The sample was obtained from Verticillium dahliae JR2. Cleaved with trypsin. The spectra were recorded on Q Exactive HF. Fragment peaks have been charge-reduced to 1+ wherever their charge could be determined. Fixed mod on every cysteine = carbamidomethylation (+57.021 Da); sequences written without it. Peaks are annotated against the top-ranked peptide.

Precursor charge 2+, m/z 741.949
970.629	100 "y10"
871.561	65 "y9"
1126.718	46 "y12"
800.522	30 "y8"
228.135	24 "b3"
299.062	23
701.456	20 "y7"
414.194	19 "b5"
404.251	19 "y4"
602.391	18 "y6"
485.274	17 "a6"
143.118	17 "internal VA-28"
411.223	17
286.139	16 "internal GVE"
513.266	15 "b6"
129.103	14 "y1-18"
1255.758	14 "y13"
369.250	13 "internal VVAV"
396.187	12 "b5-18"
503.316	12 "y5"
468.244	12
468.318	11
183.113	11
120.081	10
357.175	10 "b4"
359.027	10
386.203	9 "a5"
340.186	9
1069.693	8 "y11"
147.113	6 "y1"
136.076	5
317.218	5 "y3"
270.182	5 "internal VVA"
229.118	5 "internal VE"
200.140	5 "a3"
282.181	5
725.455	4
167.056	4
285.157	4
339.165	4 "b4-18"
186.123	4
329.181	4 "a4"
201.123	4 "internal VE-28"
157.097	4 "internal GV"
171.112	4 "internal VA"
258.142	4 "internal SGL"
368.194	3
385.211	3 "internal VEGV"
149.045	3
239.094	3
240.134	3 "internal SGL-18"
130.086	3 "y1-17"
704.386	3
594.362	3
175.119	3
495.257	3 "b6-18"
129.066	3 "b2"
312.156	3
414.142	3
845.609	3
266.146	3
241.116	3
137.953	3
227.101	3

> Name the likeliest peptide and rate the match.
  AGVEGVVAVVVVSGLK (high)

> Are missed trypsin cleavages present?
There are none.